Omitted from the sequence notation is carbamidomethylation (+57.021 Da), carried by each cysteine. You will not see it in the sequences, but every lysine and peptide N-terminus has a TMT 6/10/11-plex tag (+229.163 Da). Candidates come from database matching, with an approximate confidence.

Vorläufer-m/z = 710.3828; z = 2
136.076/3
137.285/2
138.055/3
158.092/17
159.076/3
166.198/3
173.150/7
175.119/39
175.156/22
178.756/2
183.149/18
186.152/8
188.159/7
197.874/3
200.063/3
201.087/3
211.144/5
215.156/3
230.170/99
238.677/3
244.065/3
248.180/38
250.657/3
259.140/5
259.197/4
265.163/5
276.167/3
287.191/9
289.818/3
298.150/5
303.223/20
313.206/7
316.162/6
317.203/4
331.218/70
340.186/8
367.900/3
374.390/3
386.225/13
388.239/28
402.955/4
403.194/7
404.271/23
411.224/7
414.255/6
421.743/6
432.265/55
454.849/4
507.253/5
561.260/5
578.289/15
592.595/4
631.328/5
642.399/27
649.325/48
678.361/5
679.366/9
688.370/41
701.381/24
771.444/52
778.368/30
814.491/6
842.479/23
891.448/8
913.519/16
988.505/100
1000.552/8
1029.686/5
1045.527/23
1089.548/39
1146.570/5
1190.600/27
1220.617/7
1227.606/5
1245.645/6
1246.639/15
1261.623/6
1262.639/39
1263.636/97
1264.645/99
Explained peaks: 175.119 (y1 +R), 276.167 (y2 +T), 507.253 (y5 +SSG), 578.289 (y6 +A), 649.325 (y7 +A), 778.368 (y8 +E), 891.448 (y9 +I), 988.505 (y10 +P), 1089.548 (y11 +T), 331.218 (b1 +T), 432.265 (b2 +T), 642.399 (b4 +PI), 771.444 (b5 +E), 842.479 (b6 +A), 913.519 (b7 +A), 1000.552 (b8 +S), 1245.645 (b11 +SGT), 158.092 (y1-NH3), 259.140 (y2-NH3), 316.162 (y3-NH3), 403.194 (y4-NH3), 561.260 (y6-NH3), 414.255 (b2-H2O), 303.223 (a1), 404.271 (a2), 814.491 (a6), 701.381 (precursor-H2O++), 159.076 (internal AS), 183.149 (internal PI-CO), 201.087 (internal EA), 211.144 (internal PI), 340.186 (internal PIE), 411.224 (internal PIEA), 230.170 (whole tag)
Potential peptides:
- TTPIEAASSGTR (0.99)
Calculated mass: 1418.7568 Da
Precursor mass error: -4.1 ppm
Backbone bonds with an ion: 10 of 11
Protein match: Hematopoietic lineage cell-specific protein (HCLS1, P14317)
Observed mass: 1418.751 Da

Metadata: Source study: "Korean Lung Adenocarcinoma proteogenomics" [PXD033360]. Species: Homo sapiens. Experimental condition: material: lung tissue; clinical group: never-smoker lung adenocarcinoma without EGFR or ALK alteration; extract: tryptic peptides, high-pH reversed-phase fraction, global proteome; fraction: 7. Protease for the digest: trypsin. These are HCD spectra acquired on Q Exactive.